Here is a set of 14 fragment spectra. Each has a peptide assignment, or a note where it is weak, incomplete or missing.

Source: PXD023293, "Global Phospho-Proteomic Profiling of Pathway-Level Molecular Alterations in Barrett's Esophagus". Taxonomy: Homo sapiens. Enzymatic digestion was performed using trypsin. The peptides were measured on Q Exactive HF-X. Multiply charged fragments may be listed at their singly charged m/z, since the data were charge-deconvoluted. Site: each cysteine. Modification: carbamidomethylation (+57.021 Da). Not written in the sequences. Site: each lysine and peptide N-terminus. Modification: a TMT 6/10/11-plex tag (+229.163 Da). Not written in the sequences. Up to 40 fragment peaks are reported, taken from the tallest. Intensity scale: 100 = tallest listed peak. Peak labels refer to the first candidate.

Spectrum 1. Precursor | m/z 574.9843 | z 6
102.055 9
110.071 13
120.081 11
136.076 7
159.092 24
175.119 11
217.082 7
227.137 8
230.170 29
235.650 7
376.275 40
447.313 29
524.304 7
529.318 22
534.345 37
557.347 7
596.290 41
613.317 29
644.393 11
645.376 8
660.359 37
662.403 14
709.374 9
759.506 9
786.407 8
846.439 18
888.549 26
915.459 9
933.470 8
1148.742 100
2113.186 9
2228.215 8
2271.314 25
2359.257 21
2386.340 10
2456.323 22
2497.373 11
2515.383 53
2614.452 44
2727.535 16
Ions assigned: 175.12 y1 +R | 759.51 y4 +INK | 888.55 y5 +E | 2271.31 y12 | 2386.34 y13 +D | 2515.38 y14 +E | 2614.45 y15 +V | 2727.54 y16 +L | 2497.37 y14-H2O | 102.06 immonium E | 120.08 immonium F | 136.08 immonium Y | 230.17 tag ion
Proposed sequence: NMQDLVEDFKNKYEDEINKR
Match confidence: fairly high
Elemental formula: C140[13C]16H250N34[15N]4O46S

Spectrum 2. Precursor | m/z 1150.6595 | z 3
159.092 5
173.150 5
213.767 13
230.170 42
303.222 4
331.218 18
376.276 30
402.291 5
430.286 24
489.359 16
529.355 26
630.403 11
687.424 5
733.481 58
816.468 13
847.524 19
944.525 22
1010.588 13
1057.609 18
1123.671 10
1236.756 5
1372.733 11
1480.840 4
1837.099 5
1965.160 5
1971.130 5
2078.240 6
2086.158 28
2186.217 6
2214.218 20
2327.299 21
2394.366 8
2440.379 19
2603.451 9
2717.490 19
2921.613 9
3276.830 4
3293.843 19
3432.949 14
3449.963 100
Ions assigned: 376.28 y1 +K | 489.36 y2 +L | 733.48 y4 +PF | 847.52 y5 +N | 1010.59 y6 +Y | 1123.67 y7 +L | 1236.76 y8 +L | 1837.10 y11 +KDQ | 1965.16 y12 +Q | 2078.24 y13 +I | 2921.61 y20 | 331.22 b1 +T | 430.29 b2 +V | 529.36 b3 +V | 630.40 b4 +T | 687.42 b5 +G | 816.47 b6 +E | 944.53 b7 +Q | 1057.61 b8 +I | 1372.73 b10 +WE | 1971.13 b13 +IQK | 2086.16 b14 +D | 2214.22 b15 +Q | 2327.30 b16 +L | 2440.38 b17 +L | 2603.45 b18 +Y | 2717.49 b19 +N | 303.22 a1 | 402.29 a2 | 2186.22 a15 | 3449.96 precursor | 159.09 immonium W | 230.17 tag ion
Proposed sequence: TVVTGEQIWEIQKDQLLYNPFLK
Match confidence: high
Elemental formula: C153[13C]12H260N33[15N]3O43

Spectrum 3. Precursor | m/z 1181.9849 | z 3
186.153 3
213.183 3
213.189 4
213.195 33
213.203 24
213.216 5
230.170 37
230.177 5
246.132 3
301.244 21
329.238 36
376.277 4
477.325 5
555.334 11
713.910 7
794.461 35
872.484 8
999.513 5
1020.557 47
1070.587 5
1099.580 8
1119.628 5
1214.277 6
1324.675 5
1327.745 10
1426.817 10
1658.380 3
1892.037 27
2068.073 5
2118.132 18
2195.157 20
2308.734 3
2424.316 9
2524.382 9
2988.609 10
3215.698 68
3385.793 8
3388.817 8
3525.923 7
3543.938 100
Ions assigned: 376.28 y1 +K | 477.33 y2 +T | 794.46 y5 +PGY | 1020.56 y7 +PE | 1119.63 y8 +V | 1892.04 y13 | 2118.13 y15 +PE | 3215.70 y23 | 329.24 b1 +V | 555.33 b3 +PE | 1327.75 b8 | 1426.82 b9 +V | 713.91 b9^2 | 2068.07 b15 | 2524.38 b17 +KV | 301.24 a1 | 3543.94 precursor | 872.48 internal PGCTKV | 230.17 tag ion
Proposed sequence: VPEPGCTKVPEPGCTKVPEPGYTK
Match confidence: fairly high
Elemental formula: C147[13C]16H263N33[15N]4O45S2

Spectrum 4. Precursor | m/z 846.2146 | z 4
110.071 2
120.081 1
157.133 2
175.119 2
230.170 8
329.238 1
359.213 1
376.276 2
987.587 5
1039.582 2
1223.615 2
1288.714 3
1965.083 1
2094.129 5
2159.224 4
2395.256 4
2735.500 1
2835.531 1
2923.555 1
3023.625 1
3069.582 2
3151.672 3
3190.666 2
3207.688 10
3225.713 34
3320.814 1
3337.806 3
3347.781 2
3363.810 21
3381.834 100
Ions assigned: 175.12 y1 +R | 1223.62 y10 | 1965.08 y14 | 2094.13 y15 +E | 2395.26 y18 +VSD | 3023.63 y22 | 359.21 b1 +E | 987.59 b5 | 1288.71 b8 +VSD | 2159.22 b13 | 2735.50 b17 | 3381.83 precursor | 230.17 tag ion
Proposed sequence: EVGKDVSDEKLRDYIWNTLNSGR
Match confidence: fairly high
Elemental formula: C140[13C]12H244N37[15N]3O46

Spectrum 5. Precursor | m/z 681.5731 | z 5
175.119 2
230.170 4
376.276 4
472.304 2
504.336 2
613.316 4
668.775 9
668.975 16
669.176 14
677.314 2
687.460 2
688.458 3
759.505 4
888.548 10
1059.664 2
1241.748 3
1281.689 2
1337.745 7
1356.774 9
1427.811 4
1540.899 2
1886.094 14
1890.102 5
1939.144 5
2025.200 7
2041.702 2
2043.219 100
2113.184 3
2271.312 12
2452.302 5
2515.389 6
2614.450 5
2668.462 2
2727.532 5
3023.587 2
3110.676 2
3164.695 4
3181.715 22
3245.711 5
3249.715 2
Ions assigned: 175.12 y1 +R | 759.51 y4 +INK | 888.55 y5 +E | 2271.31 y12 | 2515.39 y14 +ED | 2614.45 y15 +V | 2727.53 y16 +L | 677.31 b4 | 613.32 b4-CH4SO | 2452.30 b15-CH4SO | 668.78 precursor-CH4SO^5 | 230.17 tag ion | 668.98 precursor-CH4SO^5 M+1 | 669.18 precursor-CH4SO^5 M+2
Proposed sequence: GM(ox)QDLVEDFKNKYEDEINKR
Match confidence: fairly high
Elemental formula: C138[13C]16H247N33[15N]4O46S

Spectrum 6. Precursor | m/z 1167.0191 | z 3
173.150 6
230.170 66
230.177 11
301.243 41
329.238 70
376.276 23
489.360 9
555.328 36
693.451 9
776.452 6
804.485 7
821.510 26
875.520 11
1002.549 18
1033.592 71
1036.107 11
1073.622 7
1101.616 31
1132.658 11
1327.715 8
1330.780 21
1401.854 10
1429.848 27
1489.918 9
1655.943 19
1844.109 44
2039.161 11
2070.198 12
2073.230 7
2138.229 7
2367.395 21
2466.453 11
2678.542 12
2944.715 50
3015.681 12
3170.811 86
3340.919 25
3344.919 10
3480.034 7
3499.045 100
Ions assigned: 376.28 y1 +K | 489.36 y2 +I | 693.45 y4 +GF | 821.51 y5 +Q | 1033.59 y7 +PD | 1132.66 y8 +V | 1489.92 y9 +K | 1844.11 y13 | 2070.20 y15 +PE | 2944.72 y21 | 3170.81 y23 +PE | 329.24 b1 +V | 1330.78 b8 | 1429.85 b9 +V | 1655.94 b11 +PE | 2367.40 b16 | 2466.45 b17 +V | 2678.54 b19 +PD | 804.49 y5-NH3 | 301.24 a1 | 1401.85 a9 | 3499.05 precursor | 776.45 internal PGYTK | 875.52 internal PGYTKV | 230.17 tag ion
Proposed sequence: VPEPGYTKVPEPGSIKVPDQGFIK
Match confidence: high
Elemental formula: C152[13C]16H268N32[15N]4O43

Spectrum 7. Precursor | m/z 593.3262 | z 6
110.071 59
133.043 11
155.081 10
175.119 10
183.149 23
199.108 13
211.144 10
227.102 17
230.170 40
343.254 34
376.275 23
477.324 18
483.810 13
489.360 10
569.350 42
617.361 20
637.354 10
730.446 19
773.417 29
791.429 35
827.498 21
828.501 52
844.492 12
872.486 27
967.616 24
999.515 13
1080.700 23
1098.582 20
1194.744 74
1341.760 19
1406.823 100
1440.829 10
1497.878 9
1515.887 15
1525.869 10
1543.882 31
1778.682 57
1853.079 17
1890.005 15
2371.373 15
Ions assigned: 376.28 y1 +K | 477.32 y2 +T | 637.35 y3 +C | 791.43 y5 +PG | 343.25 b1 +I | 569.35 b3 +PE | 1341.76 b8 | 1440.83 b9 +V | 773.42 y5-H2O | 999.52 y7-H2O | 1098.58 y8-H2O | 872.49 internal PGCTKV | 133.04 immonium C(cam) | 230.17 tag ion
Proposed sequence: IPEPGCTKVPEPGCTKVPEPGCTK
Match confidence: fairly high
Elemental formula: C144[13C]16H264N34[15N]4O45S3

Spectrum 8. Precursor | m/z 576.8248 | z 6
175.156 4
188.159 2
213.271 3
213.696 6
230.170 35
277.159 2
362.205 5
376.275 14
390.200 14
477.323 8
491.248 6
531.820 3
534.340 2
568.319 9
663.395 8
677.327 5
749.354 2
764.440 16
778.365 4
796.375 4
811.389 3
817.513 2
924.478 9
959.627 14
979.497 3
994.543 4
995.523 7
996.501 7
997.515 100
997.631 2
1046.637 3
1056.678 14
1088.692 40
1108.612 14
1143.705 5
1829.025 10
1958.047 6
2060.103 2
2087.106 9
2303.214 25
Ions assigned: 376.28 y1 +K | 959.63 y4 +PEK | 1056.68 y5 +P | 1143.71 y6 +S | 817.51 b3 +EKT | 1829.03 b10 | 1958.05 b11 +E | 2087.11 b12 +E | 230.17 tag ion
Proposed sequence: EKTPSPKEEDEEPESPPEKK
Match confidence: fairly high
Elemental formula: C138[13C]20H256N29[15N]5O50

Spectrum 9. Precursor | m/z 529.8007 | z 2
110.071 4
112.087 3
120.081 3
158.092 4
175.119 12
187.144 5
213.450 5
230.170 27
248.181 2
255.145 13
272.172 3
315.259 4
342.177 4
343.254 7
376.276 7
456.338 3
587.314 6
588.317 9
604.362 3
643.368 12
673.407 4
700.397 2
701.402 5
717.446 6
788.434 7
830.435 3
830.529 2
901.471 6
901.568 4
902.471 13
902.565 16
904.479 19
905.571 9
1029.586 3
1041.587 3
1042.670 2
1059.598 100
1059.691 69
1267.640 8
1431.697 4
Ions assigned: 175.12 y1 +R | 272.17 y2 +P | 587.31 b4 | 700.40 b5 +I | 158.09 y1-NH3 | 255.15 y2-NH3 | 342.18 y3-NH3 | 112.09 immonium R-NH3 | 230.17 tag ion
Proposed sequence: GGWGISPR
Match confidence: fairly high
Elemental formula: C45[13C]4H76N13[15N]O12

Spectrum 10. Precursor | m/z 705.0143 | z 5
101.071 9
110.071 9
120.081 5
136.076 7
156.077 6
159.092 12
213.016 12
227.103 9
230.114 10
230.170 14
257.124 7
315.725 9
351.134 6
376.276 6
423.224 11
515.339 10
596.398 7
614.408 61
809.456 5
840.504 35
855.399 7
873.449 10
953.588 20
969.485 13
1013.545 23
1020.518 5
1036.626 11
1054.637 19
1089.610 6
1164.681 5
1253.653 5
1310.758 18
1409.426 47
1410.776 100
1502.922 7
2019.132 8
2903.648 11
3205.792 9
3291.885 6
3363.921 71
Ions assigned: 376.28 y1 +K | 1502.92 y9 | 1089.61 b5 | 2019.13 b11 | 2903.65 b17 | 110.07 immonium H | 136.08 immonium Y | 230.17 tag ion
Proposed sequence: YSKHDMNKVLDLELKGDIEK
Match confidence: low

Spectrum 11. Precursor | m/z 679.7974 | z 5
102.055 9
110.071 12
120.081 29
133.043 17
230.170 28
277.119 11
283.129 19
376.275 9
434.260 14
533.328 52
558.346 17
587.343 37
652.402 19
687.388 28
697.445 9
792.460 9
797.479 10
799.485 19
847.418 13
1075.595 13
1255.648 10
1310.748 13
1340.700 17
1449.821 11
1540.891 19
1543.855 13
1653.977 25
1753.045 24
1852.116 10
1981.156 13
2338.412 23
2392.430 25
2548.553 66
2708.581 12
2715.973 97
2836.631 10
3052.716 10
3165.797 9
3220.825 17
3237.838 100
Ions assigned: 792.46 y4 | 1540.89 y8 | 1653.98 y9 +L | 1753.05 y10 +V | 1852.12 y11 +V | 1981.16 y12 +E | 2338.41 y13 +K | 2548.55 y15 +PI | 2708.58 y16 +C | 3052.72 y19 +SQE | 558.35 b3 +LSQ | 687.39 b4 +E | 847.42 b5 +C | 1543.86 b9 | 3220.83 b19 | 697.45 internal PIKE | 102.06 immonium E | 133.04 immonium C(cam) | 230.17 tag ion
Proposed sequence: LSQECPIKEVVLYVKEEMKR
Match confidence: high
Elemental formula: C141[13C]16H264N32[15N]4O41S2

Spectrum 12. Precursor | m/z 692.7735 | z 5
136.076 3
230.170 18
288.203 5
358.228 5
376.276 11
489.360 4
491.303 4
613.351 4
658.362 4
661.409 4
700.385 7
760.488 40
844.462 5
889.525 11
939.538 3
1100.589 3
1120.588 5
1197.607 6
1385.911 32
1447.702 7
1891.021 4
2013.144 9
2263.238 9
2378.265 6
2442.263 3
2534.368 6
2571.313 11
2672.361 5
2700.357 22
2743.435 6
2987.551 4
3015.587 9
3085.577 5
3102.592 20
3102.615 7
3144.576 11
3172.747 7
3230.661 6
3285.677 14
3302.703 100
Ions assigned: 376.28 y1 +K | 491.30 y2 +D | 760.49 y4 +LR | 889.53 y5 +E | 2013.14 y12 | 2263.24 y14 +YS | 2378.27 y15 +D | 2534.37 y16 +R | 3015.59 y21 | 3102.62 y22 +S | 358.23 b1 +Q | 613.35 b4 +SPA | 700.39 b5 +S | 1197.61 b9 | 1447.70 b11 +YS | 2442.26 b17 | 2571.31 b18 +E | 2700.36 b19 +E | 2743.44 y18-NH3 | 3085.58 y22-NH3 | 2672.36 a19 | 136.08 immonium Y | 230.17 tag ion
Proposed sequence: QSPASPERDYSPYYKTIEELRDK
Match confidence: high
Elemental formula: C146[13C]12H246N35[15N]3O48

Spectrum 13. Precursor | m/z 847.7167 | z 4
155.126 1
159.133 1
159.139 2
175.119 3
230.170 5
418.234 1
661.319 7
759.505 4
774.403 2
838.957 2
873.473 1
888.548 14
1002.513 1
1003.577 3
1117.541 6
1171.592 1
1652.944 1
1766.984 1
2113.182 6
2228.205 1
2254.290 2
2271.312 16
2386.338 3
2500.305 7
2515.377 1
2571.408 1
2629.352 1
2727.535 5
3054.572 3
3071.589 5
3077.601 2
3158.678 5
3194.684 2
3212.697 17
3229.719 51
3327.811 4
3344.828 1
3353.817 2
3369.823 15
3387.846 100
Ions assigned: 175.12 y1 +R | 759.51 y4 +INK | 888.55 y5 +E | 1003.58 y6 +D | 1652.94 y9 +KYE | 1766.98 y10 +N | 2271.31 y12 +FK | 2386.34 y13 +D | 2515.38 y14 +E | 2727.54 y16 +LV | 418.23 b2 +GM | 661.32 b4 +QD | 774.40 b5 +L | 873.47 b6 +V | 1002.51 b7 +E | 1117.54 b8 +D | 2500.31 b15 | 2629.35 b16 +E | 2254.29 y12-NH3 | 3387.85 precursor | 230.17 tag ion
Proposed sequence: GMQDLVEDFKNKYEDEINKR
Match confidence: high
Elemental formula: C138[13C]16H247N33[15N]4O45S

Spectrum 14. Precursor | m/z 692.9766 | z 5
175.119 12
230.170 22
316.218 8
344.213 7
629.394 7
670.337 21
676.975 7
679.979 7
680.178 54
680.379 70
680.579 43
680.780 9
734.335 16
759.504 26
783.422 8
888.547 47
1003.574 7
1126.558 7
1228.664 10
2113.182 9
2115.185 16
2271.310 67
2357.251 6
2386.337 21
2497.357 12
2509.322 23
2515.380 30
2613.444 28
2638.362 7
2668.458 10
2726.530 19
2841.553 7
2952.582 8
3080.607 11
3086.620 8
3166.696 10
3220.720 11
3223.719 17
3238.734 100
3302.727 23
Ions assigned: 175.12 y1 +R | 759.50 y4 +INK | 888.55 y5 +E | 1003.57 y6 +D | 2271.31 y12 | 2386.34 y13 +D | 2515.38 y14 +E | 344.21 b1 +N | 734.34 b4 +M(ox)QD | 629.39 y3-NH3 | 2497.36 y14-H2O | 2952.58 y18-H2O | 670.34 b4-CH4SO | 783.42 b5-CH4SO | 1126.56 b8-CH4SO | 2509.32 b15-CH4SO | 2638.36 b16-CH4SO | 316.22 a1 | 680.18 precursor-CH4SO^5 | 230.17 tag ion | 680.38 precursor-CH4SO^5 M+1 | 680.58 precursor-CH4SO^5 M+2 | 680.78 precursor-CH4SO^5 M+3
Proposed sequence: NM(ox)QDLVEDFKNKYEDEINKR
Match confidence: fairly high
Elemental formula: C140[13C]16H250N34[15N]4O47S